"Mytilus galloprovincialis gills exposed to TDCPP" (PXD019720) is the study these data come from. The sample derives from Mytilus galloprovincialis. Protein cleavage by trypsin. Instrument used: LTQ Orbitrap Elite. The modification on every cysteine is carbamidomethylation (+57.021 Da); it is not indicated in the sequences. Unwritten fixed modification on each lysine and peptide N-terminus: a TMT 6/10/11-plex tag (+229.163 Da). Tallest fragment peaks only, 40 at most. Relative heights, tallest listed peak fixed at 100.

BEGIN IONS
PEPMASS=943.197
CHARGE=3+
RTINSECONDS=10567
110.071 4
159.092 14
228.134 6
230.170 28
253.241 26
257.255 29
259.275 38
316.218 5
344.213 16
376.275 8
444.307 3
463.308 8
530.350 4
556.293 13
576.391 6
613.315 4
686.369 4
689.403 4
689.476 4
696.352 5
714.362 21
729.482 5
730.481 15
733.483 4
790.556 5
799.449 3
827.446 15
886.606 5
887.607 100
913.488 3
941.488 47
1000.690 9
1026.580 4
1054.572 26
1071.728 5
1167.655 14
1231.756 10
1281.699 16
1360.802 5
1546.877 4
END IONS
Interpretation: NPDGTLNLLNWECAIPGKK (very strong)
Modified residues: only the fixed ones | Molecular formula: C118[13C]12H210N29[15N]3O35S | Monoisotopic mass: 2826.5671 Da | Share of listed intensity explained: 72% | Cleavages seen: 16 of 18 | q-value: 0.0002 | From protein: Ubiquitin-conjugating enzyme E2 I (MGAL_10B041053, A0A8B6GQJ3) | Residues: 31-49 | Neutral mass: 2826.569 Da | Stretches of unproven order: P2-D3, G17-K18
Fragment ions:
159.092 Imm-W
228.134 LN internal
230.170 whole tag
316.218 a1
344.213 b1
376.275 y1
444.307 y4^2
556.293 b3
613.315 b4
686.369 a5
696.352 b5-H2O
714.362 b5
790.556 y3
799.449 a6
827.446 b6
887.607 y4
913.488 a7
941.488 b7
1000.690 y5
1026.580 a8
1054.572 b8
1071.728 y6
1167.655 b9
1231.756 y7
1281.699 b10
1360.802 y8
1546.877 y9